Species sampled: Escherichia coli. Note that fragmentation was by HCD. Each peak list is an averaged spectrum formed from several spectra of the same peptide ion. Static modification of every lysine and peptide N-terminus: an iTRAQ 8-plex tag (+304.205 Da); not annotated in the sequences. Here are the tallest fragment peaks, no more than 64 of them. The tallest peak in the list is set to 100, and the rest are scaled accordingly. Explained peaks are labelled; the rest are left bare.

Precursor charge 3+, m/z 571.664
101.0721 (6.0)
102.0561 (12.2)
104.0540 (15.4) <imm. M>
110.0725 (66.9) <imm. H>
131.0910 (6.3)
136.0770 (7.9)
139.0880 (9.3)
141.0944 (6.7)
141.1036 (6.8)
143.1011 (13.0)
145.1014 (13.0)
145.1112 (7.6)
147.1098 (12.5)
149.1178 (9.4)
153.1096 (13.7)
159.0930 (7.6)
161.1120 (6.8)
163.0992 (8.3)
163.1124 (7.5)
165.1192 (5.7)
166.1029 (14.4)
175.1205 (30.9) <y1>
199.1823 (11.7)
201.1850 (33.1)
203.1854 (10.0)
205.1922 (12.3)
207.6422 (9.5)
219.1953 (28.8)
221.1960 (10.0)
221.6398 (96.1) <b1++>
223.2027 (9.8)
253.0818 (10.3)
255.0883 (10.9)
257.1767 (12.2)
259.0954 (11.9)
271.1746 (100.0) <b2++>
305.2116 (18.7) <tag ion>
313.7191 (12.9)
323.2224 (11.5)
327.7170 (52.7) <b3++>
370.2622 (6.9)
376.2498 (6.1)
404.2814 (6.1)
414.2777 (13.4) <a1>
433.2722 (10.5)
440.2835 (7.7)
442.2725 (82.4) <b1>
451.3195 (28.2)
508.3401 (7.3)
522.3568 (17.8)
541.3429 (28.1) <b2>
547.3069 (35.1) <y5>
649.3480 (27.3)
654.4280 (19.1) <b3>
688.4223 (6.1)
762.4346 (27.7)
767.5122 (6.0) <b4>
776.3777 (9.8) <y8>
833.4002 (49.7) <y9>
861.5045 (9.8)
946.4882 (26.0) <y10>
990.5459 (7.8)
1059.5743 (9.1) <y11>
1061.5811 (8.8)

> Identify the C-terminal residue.
Arginine, written R.

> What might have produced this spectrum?
#1 HVLIIGGGDGAMLR | 0.99

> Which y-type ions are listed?
y1, y5, y8, y9, y10 and y11.

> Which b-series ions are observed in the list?
b1, b2, b3 and b4.

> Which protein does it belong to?
Polyamine aminopropyltransferase (speE, P09158), residues 80 to 93.